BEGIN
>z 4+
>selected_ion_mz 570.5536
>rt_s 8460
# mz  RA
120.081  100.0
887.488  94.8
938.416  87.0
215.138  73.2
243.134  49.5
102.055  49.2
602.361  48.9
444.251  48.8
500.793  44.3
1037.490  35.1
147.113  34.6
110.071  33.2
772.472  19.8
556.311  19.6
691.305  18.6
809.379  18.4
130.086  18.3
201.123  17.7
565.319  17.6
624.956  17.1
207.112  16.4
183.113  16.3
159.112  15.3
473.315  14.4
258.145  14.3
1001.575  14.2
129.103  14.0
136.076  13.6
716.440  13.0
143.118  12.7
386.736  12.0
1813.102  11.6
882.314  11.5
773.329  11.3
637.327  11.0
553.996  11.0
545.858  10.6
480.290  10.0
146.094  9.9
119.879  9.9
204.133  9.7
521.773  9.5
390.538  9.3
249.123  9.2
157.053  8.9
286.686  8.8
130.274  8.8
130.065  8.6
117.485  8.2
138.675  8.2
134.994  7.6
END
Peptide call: SGLLHEGDEVLEIN(+0.98)GIEIRGK
Match probability: 98%
Competing matches: none found
Modified residues: deamidation on N14
Precursor error: +2.1 ppm
Intensity explained: 64%
Bonds covered: 13 of 20
Source protein: Protein PALS1 (PALS1, Q8N3R9)
Position in protein: 292-312
Neutral mass: 2278.185 Da
Order not shown by the fragments: S1-L3, L4-E6, G7-D8, G15-I16, I18-R19
Labelled peaks: [(102.055, "E immonium"), (110.071, "H immonium"), (129.103, "y1-H2O"), (130.086, "y1-NH3"), (147.113, "y1"), (204.133, "y2"), (215.138, "internal LE-CO"), (243.134, "internal LE"), (258.145, "b3"), (386.736, "y7^2+"), (444.251, "y8^2+"), (473.315, "y4"), (500.793, "y9^2+"), (556.311, "y10-H2O^2+"), (565.319, "y10^2+"), (602.361, "y5"), (637.327, "b6"), (772.472, "y7"), (809.379, "b8"), (887.488, "y8"), (938.416, "b9"), (1037.490, "b10")]

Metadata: The sample comes from Homo sapiens. The sample: method: Q Exactive, LC-MS/MS. Protease for the digest: trypsin. Fragmented by HCD.